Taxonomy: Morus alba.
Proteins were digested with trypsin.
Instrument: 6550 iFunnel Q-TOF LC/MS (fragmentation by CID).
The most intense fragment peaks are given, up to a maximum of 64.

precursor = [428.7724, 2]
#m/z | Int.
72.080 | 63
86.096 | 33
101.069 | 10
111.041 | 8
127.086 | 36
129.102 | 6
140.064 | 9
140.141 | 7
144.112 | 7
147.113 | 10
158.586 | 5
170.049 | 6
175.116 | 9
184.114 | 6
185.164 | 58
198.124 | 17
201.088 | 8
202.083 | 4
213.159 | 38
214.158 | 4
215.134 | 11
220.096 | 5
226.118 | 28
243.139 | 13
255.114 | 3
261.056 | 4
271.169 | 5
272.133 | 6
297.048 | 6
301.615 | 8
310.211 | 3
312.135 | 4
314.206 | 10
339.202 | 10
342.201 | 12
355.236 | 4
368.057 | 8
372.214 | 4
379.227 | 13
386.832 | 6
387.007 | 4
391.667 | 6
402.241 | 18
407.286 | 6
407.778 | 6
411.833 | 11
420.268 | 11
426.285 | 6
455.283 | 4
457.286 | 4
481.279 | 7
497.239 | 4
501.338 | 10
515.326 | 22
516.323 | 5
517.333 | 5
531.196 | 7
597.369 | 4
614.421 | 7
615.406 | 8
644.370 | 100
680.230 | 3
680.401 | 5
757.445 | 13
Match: VLELINR, 0.85; or another sequence or form, 0.15
Formula: C38H69N11O11
Calculated monoisotopic mass: 855.5178 Da
Error: +14.5 ppm
Matched intensity: 51%
Backbone bonds with an ion: 5 of 6
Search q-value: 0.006
Observed mass: 855.530 Da
Order taken from the database: I5-N6
Fragment matches:
| m/z | ion |
|---|---|
| 72.080 | V immonium |
| 86.096 | L/I immonium |
| 175.116 | y1 |
| 185.164 | a2 |
| 213.159 | b2 |
| 272.133 | y2-NH3 |
| 314.206 | a3 |
| 342.201 | b3 |
| 379.227 | y6(2+) |
| 402.241 | y3 |
| 455.283 | b4 |
| 515.326 | y4 |
| 644.370 | y5 |
| 757.445 | y6 |